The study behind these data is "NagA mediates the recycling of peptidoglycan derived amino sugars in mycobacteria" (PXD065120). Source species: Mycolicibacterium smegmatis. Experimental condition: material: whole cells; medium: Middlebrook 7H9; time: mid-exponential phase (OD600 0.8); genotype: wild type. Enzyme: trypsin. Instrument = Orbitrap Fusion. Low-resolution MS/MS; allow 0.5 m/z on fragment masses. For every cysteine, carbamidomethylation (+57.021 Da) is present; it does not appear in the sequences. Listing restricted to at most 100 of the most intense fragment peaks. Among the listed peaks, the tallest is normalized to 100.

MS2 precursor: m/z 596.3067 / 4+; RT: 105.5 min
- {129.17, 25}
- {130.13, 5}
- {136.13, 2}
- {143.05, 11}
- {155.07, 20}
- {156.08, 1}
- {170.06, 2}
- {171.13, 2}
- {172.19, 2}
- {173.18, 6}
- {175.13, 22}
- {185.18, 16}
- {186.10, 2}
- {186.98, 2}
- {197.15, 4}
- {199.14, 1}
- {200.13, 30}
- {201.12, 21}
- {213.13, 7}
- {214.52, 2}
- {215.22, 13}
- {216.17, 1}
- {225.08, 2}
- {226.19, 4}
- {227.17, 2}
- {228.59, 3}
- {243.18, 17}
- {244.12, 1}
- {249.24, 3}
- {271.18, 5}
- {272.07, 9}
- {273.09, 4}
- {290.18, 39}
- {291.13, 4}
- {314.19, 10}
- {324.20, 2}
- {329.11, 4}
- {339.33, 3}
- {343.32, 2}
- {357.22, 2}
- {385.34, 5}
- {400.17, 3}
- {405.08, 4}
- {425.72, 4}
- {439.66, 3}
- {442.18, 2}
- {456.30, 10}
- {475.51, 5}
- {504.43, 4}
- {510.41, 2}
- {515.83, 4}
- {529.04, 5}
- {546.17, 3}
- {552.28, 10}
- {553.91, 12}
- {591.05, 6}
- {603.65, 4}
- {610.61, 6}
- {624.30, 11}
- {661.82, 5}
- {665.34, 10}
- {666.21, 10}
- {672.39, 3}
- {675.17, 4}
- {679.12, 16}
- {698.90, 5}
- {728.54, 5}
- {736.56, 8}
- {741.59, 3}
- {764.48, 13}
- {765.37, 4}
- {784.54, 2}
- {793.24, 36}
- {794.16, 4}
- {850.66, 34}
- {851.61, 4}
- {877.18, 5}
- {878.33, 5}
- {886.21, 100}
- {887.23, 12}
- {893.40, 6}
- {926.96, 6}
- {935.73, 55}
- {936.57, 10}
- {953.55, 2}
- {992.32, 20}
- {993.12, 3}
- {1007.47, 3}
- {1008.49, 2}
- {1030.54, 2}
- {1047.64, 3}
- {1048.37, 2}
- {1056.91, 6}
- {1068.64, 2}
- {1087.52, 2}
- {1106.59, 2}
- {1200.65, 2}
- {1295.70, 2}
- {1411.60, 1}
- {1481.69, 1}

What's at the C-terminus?
Arginine, symbol R.

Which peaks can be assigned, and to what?
175.13 y1 +R, 290.18 y2 +D, 552.28 y4 +FD, 665.34 y5 +L, 764.48 y6 +V, 1030.54 y8 +HE, 515.83 y8++, 1087.52 y9 +G, 1200.65 y10 +L, 679.12 y11++ +R, 793.24 y13++ +LD, 850.66 y14++ +D, 886.21 y15++ +A, 935.73 y16++ +V, 624.30 y16+++, 992.32 y17++ +L, 129.17 b2 +AG, 200.13 b3 +A, 271.18 b4 +A, 400.17 b5 +E, 456.30 b10++, 1295.70 b13 +DRL, 243.18 a4, 765.37 y6 M+1

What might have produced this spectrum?
AGAAELVADLDRLGHEVLFDDR (prob. 99%)

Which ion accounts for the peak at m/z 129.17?
The signal at m/z 129.17 corresponds to b2, namely the first 2 residues (AG), charge 1+.

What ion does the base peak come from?
What appears at m/z 886.21 is y15++, namely the last 15 residues (ADLDRLGHEVLFDDR), charge 2+.

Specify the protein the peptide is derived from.
Proline--tRNA ligase (proS, A0QVM0), residues 505 to 526.